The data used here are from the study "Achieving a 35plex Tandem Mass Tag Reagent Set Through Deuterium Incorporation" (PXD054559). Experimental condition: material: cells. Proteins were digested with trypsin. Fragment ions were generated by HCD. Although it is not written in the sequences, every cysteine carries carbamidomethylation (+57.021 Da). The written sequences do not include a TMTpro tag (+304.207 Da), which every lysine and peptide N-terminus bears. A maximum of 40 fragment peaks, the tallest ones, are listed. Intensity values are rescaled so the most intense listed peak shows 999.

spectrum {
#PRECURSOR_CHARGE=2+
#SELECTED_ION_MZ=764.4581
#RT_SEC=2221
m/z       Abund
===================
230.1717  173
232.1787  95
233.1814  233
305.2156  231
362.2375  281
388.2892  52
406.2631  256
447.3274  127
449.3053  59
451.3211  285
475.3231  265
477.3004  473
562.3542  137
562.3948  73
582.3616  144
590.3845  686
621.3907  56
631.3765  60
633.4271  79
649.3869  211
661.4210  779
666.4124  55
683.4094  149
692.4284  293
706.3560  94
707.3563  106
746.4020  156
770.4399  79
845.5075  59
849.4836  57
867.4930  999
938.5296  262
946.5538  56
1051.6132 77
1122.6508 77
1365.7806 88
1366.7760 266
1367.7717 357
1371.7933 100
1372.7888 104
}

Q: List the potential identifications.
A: TALAPSTMK
Certainty: 99%

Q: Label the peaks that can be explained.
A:
y5	867.4930
b4	661.4210
b3	590.3845
b2	477.3004
y1	451.3211
y6	938.5296
b1	406.2631
whole tag	305.2156
y3	683.4094
y2	582.3616
y4	770.4399
a4	633.4271
y8	1122.6508
y7	1051.6132
a3	562.3948
a2	449.3053
b6	845.5075
y5-18	849.4836
b7	946.5538